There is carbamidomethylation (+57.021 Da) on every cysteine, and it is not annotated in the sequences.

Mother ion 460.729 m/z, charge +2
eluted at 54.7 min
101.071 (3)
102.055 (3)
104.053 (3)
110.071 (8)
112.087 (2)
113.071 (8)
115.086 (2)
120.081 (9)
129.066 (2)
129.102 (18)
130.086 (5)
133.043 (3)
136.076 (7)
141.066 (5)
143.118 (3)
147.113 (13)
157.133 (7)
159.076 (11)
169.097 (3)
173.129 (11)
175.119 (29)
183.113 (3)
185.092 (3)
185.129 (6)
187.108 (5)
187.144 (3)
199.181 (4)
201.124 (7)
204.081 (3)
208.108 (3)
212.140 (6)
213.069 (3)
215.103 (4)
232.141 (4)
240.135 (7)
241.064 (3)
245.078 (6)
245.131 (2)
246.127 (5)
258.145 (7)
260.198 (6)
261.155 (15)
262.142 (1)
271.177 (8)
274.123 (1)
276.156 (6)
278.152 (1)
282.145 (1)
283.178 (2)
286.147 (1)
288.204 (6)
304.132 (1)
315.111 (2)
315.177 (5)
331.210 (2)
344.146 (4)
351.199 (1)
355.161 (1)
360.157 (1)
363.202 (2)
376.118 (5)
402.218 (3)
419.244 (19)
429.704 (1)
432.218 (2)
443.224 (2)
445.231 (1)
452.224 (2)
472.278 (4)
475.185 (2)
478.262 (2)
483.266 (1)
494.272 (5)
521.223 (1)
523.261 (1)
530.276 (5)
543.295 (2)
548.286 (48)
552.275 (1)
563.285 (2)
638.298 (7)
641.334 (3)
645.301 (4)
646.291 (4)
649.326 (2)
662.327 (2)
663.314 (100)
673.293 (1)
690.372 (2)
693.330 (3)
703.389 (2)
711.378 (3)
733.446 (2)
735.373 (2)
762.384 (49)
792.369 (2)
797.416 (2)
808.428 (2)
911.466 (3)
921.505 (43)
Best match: GTVDEMLR [99%]
Intensity explained: 56%
Bond coverage: 7 of 7
Residues the ladder does not order: none
Peak assignments:
- 175.119: y1+
- 288.204: y2+
- 419.244: y3+
- 548.286: y4+
- 663.314: y5+
- 762.384: y6+
- 432.218: y7++
- 159.076: b2+
- 258.145: b3+
- 271.177: y2-NH3+
- 402.218: y3-NH3+
- 530.276: y4-H2O+
- 645.301: y5-H2O+
- 646.291: y5-NH3+
- 141.066: b2-H2O+
- 240.135: b3-H2O+
- 355.161: b4-H2O+
- 173.129: internal TV-CO
- 183.113: internal TV-H2O
- 187.108: internal VD-CO
- 201.124: internal TV
- 215.103: internal VD
- 245.078: internal DE
- 245.131: internal ML
- 344.146: internal VDE
- 376.118: internal DEM
- 475.185: internal VDEM
- 102.055: imm. E
- 104.053: imm. M
- 112.087: imm. R-NH3

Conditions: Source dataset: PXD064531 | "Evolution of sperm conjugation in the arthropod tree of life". Conditions of this sample: organism: Cuerna striata; material: spermatostyles (pooled from several males); extract: SDS-PAGE gel slice, in-gel tryptic digest; fraction: gel slice 2. Peptides were produced with trypsin as the protease. Instrument = Orbitrap Fusion Lumos.